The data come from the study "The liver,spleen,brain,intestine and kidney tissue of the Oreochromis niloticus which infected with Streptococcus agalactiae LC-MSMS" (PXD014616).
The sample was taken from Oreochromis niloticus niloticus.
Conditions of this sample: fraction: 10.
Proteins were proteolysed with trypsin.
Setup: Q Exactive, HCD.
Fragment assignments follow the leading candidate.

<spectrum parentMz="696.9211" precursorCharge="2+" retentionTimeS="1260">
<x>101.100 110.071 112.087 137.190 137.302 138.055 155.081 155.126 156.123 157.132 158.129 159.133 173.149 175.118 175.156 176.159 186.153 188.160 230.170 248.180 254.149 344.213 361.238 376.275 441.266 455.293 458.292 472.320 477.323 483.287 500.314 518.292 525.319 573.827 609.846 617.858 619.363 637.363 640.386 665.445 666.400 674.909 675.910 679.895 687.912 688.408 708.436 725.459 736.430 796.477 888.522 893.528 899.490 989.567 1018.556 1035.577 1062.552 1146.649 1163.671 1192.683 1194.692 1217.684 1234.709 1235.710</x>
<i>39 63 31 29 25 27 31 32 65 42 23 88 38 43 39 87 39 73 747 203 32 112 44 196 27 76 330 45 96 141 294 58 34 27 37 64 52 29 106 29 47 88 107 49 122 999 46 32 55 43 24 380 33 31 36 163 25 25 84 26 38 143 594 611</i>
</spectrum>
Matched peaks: {"p-NH3 2+": 688.408, "cleaved tag": 230.170, "y6": 893.528, "b2": 500.314, "y1": 376.275, "b2-NH3": 483.287, "p-H2O 2+": 687.912, "b1": 344.213, "y3": 640.386, "y2": 477.323, "b5-NH3": 736.430, "a2": 472.320, "y5": 796.477, "y7 2+": 525.319, "b6-NH3": 899.490, "PGV internal": 254.149, "imm R-NH3": 112.087, "b4-NH3": 637.363}
Sequences that fit:
#1 (+229.16)-NRPGVYTK(+229.16), 0.99
Modifications: a TMT 6/10/11-plex tag on the N-terminus and a TMT 6/10/11-plex tag on K8
Chemical formula: C57[13C]8H107N15[15N]2O16
Calculated monoisotopic mass: 1391.8291 Da
Mass error: -1.0 ppm
Intensity explained: 47%
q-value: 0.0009
From protein: trypsin (prss1, I3KHT2)
Location: 224-231
Taxon: Oreochromis niloticus
Measured neutral mass: 1391.828 Da